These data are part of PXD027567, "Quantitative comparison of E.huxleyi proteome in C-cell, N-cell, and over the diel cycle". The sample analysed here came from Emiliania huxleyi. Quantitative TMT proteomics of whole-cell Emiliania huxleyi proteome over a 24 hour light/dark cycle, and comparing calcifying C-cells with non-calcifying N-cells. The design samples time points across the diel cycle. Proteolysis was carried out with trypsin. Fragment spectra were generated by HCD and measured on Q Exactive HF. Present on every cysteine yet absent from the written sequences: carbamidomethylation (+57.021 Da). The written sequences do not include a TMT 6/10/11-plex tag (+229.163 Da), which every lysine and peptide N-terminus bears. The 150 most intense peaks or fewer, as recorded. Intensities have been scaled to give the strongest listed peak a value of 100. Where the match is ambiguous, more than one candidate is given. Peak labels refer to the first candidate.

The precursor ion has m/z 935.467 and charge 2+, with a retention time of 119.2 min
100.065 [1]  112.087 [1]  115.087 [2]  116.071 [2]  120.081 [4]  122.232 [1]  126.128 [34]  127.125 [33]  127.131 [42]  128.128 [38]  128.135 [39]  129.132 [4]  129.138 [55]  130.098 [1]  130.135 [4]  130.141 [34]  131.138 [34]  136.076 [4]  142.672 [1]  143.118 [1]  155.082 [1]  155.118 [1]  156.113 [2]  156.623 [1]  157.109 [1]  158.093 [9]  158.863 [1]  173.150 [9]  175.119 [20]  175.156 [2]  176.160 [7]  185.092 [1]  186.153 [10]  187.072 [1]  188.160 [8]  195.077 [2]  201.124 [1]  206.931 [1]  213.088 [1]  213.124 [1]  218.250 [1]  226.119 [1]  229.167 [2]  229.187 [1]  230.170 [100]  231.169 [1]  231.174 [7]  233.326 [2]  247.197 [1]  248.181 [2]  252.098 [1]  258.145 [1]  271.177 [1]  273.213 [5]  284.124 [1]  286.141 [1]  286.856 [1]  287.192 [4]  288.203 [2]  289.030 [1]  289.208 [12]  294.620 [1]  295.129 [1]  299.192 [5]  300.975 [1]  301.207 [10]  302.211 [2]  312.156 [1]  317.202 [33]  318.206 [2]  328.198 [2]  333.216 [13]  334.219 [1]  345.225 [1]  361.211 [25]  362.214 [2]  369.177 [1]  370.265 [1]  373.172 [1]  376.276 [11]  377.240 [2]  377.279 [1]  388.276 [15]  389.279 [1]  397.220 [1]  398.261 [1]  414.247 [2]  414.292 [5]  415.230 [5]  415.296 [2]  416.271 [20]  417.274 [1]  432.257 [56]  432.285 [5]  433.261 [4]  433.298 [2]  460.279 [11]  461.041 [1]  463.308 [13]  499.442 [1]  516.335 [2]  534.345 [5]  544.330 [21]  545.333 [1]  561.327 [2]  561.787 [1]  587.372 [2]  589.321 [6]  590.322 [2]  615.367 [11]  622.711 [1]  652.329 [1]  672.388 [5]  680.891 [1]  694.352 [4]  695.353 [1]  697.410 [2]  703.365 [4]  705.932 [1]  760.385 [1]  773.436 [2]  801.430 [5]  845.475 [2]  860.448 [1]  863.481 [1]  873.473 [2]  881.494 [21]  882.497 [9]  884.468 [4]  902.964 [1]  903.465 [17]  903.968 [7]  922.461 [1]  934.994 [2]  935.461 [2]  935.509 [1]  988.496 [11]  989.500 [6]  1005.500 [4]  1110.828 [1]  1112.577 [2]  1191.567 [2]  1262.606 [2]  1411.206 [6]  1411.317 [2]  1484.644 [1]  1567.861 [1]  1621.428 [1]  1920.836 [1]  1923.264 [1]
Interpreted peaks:
tag ion: 230.170
y4: 432.257
reporter ion: 129.138
reporter ion: 127.131
reporter ion: 128.135
reporter ion: 128.128
reporter ion: 126.128
reporter ion: 130.141
reporter ion: 131.138
b1: 317.202
reporter ion: 127.125
b3: 544.330
y1: 175.119
b2: 416.271
precursor-CH4SO^2: 903.465
a2: 388.276
a1: 289.208
b4: 615.367
y1-NH3: 158.093
precursor-CH4SO^2+i: 903.968
tag ion+i: 231.174
b6: 801.430
b5: 672.388
y4-NH3: 415.230
imm. F: 120.081
y9-CH4SO: 1005.500
b7-CH4SO: 884.468
reporter ion: 129.132
y4+i: 433.261
reporter ion: 130.135
y6: 694.352
b9-CH4SO: 1112.577
precursor^2: 935.461
a3: 516.335
a6: 773.436
y4-H2O: 414.247
a4: 587.372
y12-CH4SO: 1262.606
y3-NH3: 328.198
b1+i: 318.206
y11-CH4SO: 1191.567
y2: 288.203
y6+i: 695.353
int. DSGL: 373.172
y1-H2O: 157.109
y2-NH3: 271.177
a2+i: 389.279
y3: 345.225
y8: 922.461
int. SGL: 258.145
b3+i: 545.333
b2-H2O: 398.261
imm. R-NH3: 112.087
b2+i: 417.274
Assignment: SVQAGEM(ox)VEFDSGLR
Conf.: 0.99
Share of listed intensity explained: 70%; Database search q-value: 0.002; Measured neutral mass: 1868.919 Da; Specificity: one end was not made by the enzyme; Stretches of unproven order: V8-E9, F10-D11